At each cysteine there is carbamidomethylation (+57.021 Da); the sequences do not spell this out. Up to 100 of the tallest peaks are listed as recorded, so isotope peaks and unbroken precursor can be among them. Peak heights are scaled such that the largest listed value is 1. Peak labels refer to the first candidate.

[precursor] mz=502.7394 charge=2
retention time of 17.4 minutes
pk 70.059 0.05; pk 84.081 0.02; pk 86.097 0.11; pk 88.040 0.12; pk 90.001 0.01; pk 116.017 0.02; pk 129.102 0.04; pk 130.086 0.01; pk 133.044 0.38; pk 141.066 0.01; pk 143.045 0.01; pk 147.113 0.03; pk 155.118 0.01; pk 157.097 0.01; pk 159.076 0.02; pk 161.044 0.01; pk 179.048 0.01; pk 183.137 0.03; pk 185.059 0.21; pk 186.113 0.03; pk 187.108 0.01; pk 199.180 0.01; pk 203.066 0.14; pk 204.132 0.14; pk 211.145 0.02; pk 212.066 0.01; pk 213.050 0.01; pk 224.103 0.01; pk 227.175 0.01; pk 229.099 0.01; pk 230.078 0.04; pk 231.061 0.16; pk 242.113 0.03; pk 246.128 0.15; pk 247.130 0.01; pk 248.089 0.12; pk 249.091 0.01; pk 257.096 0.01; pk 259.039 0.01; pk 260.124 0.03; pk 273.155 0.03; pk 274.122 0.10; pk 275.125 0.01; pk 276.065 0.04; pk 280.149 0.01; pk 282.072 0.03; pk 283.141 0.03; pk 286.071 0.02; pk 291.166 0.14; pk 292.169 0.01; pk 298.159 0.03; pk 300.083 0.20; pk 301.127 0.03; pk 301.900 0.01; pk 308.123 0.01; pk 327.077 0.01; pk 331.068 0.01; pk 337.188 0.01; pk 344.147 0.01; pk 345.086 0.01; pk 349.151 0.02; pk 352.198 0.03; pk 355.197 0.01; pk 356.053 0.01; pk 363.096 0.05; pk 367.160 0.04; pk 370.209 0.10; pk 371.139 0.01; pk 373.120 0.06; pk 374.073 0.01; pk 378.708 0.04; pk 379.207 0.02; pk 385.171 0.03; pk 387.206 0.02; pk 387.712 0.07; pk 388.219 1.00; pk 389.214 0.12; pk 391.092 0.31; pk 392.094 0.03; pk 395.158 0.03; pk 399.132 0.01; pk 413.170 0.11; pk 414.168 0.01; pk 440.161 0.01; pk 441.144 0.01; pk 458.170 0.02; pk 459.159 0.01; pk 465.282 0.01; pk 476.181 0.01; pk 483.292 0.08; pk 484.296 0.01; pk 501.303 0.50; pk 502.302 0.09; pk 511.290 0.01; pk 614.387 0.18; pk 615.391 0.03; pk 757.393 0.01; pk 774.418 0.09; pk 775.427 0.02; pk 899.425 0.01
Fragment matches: 84.08 [immonium K-NH3], 86.10 [immonium L/I], 88.04 [a1], 129.10 [y1-H2O], 130.09 [y1-NH3], 133.04 [immonium C(cam)], 147.11 [y1], 187.11 [y2-NH3], 199.18 [internal IL-CO], 203.07 [a2], 204.13 [y2], 211.15 [internal LP], 213.05 [b2-H2O], 224.10 [internal PSG-H2O], 227.18 [internal IL], 231.06 [b2], 242.11 [internal PSG], 246.13 [internal CI-CO], 247.13 [internal CI-CO M+1], 273.16 [y3-H2O], 274.12 [internal CI], 275.13 [internal CI M+1], 276.07 [internal DC], 291.17 [y3], 292.17 [y3 M+1], 355.20 [internal LPSG], 363.10 [a3], 370.21 [y4-H2O], 378.71 [y7-H2O 2+], 379.21 [y7-H2O 2+ M+1], 387.21 [internal CIL], 387.71 [y7 2+], 388.22 [y4], 391.09 [b3], 392.09 [b3 M+1], 483.29 [y5-H2O], 484.30 [y5-H2O M+1], 614.39 [y6], 615.39 [y6 M+1], 757.39 [y7-NH3], 774.42 [y7], 775.43 [y7 M+1]
Candidate sequences:
1. DDCILPSGK (0.99)
PTMs: only the fixed ones
Formula: C41H69N11O16S
Calculated monoisotopic mass: 1003.4644 Da
Matched intensity: 64%
Backbone bonds with an ion: 6 of 8
Observed mass: 1003.464 Da

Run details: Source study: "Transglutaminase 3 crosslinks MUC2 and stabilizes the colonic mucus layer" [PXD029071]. The sample is from Mus musculus. Recorded for this sample: strain: C57BL/6N; material: colonic mucus, MUC2 gel band; genotype: wild type. The peptides come from proteins digested with trypsin. Data acquired on Q Exactive HF.